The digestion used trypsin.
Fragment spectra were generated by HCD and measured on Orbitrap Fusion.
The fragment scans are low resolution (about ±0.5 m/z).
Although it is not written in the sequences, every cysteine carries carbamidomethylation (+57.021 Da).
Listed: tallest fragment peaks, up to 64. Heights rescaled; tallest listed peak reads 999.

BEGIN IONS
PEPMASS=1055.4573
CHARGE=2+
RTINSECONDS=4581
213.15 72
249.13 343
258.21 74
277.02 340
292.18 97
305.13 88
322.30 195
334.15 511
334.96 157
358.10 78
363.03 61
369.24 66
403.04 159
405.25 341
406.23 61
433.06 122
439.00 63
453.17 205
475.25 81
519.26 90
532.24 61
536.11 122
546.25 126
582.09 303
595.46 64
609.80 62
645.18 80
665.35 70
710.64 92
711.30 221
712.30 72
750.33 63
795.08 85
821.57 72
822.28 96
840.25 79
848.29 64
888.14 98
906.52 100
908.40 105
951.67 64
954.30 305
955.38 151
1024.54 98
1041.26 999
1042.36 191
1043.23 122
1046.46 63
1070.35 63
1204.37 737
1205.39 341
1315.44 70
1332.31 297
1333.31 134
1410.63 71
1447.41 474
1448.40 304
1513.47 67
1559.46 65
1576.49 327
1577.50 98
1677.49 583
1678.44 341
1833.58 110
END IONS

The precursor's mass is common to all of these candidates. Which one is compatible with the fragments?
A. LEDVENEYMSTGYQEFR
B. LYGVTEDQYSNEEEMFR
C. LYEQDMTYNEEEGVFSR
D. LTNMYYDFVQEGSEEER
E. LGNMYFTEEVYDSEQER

The answer is B. Looking at matched b and y ions, we get 3 for A, 17 for B, 5 for C, 2 for D and 2 for E.

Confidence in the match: 0.99
Ions assigned: a2 = 249.13; b2 = 277.02; y2-NH3 = 305.13; y2 = 322.30; b3 = 334.15; a4 = 405.25; b4 = 433.06; y3 = 453.17; y4 = 582.09; b6-H2O = 645.18; y5 = 711.30; y5 13C = 712.30; a7 = 750.33; y6-H2O = 822.28; y6 = 840.25; b8 = 906.52; y15-H2O^2 = 908.40; y7 = 954.30; y7 13C = 955.38; y8 = 1041.26; y8 13C = 1042.36; precursor-H2O^2 = 1046.46; y9 = 1204.37; y9 13C = 1205.39; y10-NH3 = 1315.44; y10 = 1332.31; y10 13C = 1333.31; y11 = 1447.41; y11 13C = 1448.40; y12-NH3 = 1559.46; y12 = 1576.49; y12 13C = 1577.50; y13 = 1677.49; y13 13C = 1678.44; y15 = 1833.58